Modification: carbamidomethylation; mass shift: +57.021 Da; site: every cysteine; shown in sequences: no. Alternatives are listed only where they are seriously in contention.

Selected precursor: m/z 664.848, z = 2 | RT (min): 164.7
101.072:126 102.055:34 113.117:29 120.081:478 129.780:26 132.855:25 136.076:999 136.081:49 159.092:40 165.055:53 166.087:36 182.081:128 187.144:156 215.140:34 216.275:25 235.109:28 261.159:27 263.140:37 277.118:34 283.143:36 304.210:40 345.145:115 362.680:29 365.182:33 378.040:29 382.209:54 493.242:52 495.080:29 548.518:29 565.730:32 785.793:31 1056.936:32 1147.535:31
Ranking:
* TLQPNGLLFYY (prob. 35%)
Peak assignments:
182.081 → y1
345.145 → y2
215.140 → b2
187.144 → a2
261.159 → LF internal
382.209 → PNGL internal
101.072 → immonium Q
120.081 → immonium F
136.076 → immonium Y

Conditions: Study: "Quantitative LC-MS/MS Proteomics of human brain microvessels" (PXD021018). The sample was prepared from Homo sapiens. The sample: material: brain microvessels; extract: tryptic peptides (FASP). Digestion was done with trypsin. These are HCD spectra acquired on Q Exactive HF.